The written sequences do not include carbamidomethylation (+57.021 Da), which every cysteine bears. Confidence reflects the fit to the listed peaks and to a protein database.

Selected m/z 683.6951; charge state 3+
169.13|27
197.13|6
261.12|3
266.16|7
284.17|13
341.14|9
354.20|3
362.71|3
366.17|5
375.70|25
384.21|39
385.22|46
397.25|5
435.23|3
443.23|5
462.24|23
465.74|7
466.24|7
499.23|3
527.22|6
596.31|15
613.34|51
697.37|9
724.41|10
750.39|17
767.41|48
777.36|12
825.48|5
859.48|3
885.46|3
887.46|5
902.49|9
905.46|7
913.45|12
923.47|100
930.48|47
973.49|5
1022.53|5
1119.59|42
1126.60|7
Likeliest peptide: [Carbamyl]-RLDPNKYPVPENWLHK (uncertain, 55%) / RLDPNK[Carbamyl]YPVPENWLHK (outside chance, 30%)
Source protein: Flap endonuclease 1 (FEN1, P39748)
Protein's organism: Homo sapiens
Assignments (top candidate): y2 = 284.17; y3 = 397.25; y5 = 697.37; y7 = 923.47; y7++ = 462.24; y8 = 1022.53; y9 = 1119.59; b6 = 767.41; b6++ = 384.21; b7 = 930.48; b7++ = 465.74; b9 = 1126.60; y2-H2O = 266.16; y7-H2O = 905.46; b6-NH3 = 750.39; b6-NH3++ = 375.70; b7-NH3 = 913.45; a7 = 902.49; int(PV-CO) = 169.13; int(PV) = 197.13; int(YP) = 261.12; int(PEN) = 341.14; int(PENW) = 527.22; int(PENWLH) = 777.36; b7++ 13C = 466.24

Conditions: The sample is from Homo sapiens. Experimental condition: strain: LoVo. The protein sample was treated with trypsin for digestion. Method used for fragmentation: HCD.